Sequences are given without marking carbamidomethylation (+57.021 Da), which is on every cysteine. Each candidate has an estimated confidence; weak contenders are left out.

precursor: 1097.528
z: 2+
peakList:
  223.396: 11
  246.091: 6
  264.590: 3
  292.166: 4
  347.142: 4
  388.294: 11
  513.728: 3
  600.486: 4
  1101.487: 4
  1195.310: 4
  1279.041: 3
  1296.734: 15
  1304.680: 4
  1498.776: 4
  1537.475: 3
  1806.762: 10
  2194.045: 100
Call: MNTDSFSDAEIREFYKLK, 90%
Mods: none
Formula: C97H148N24O32S
Backbone bonds with an ion: 5 of 17
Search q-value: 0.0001
Neutral mass: 2193.041 Da
Fragment annotation: 246.09 -> b2, 347.14 -> b3, 388.29 -> y3, 1296.73 -> y10, 1498.78 -> y12, 1806.76 -> b15, 2194.05 -> p

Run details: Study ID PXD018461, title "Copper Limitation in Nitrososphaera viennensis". The sample under study is from Nitrososphaera viennensis EN76. Sample conditions: strain: EN76; material: cells; treatment: copper limitation (TETA chelator); time: 13 days; extract: TRIzol protein extract. The sample was digested using trypsin. The mass spectrometer used for acquisition was Q Exactive Plus. Fragments with a clear isotope pattern were recalculated as singly charged ions.